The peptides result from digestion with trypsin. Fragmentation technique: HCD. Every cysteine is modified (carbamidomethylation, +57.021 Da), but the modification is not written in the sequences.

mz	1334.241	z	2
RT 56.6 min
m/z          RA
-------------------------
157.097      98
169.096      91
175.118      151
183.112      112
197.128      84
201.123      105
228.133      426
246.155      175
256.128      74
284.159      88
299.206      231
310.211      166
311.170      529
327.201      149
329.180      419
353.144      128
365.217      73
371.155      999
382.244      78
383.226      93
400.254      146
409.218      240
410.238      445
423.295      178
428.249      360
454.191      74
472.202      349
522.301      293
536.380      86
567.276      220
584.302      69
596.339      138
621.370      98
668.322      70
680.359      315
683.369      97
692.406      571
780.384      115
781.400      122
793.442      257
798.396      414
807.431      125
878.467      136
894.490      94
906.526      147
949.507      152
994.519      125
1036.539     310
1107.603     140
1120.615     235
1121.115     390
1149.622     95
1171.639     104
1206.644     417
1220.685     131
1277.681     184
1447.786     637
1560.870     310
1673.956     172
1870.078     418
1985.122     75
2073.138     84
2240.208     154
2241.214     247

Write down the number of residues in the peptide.
Number of residues: 28.

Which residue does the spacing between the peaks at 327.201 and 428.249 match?
The gap amounts to 101.048; the matching residue is threonine (T) at residue mass 101.048.

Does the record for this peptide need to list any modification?
No, nothing to report.

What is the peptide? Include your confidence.
VGAVTPASDPVLIIGAGLSAADAVLYAR [99%]

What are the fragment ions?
[(175.118, "y1"), (246.155, "y2"), (409.218, "y3"), (522.301, "y4"), (621.370, "y5"), (692.406, "y6"), (807.431, "y7"), (878.467, "y8"), (949.507, "y9"), (1036.539, "y10"), (1149.622, "y11"), (1206.644, "y12"), (1277.681, "y13"), (1447.786, "y15"), (1560.870, "y16"), (1673.956, "y17"), (1870.078, "y19"), (2240.208, "y23"), (1120.615, "y23^2"), (157.097, "b2"), (228.133, "b3"), (327.201, "b4"), (428.249, "b5"), (596.339, "b7"), (683.369, "b8"), (798.396, "b9"), (994.519, "b11"), (1107.603, "b12"), (1220.685, "b13"), (410.238, "b5-18"), (780.384, "b9-18"), (299.206, "a4"), (400.254, "a5"), (169.096, "int. PA"), (183.112, "int. VT-18"), (197.128, "int. PV"), (201.123, "int. VT"), (256.128, "int. PAS"), (310.211, "int. PVL"), (329.180, "int. GAVT"), (371.155, "int. PASD"), (423.295, "int. PVLI"), (536.380, "int. PVLII"), (567.276, "int. PASDPV"), (1121.115, "y23^2+i"), (2241.214, "y23+i")]

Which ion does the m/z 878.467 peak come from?
m/z 878.467 is y8: the last 8 residues (ADAVLYAR), charge 1+.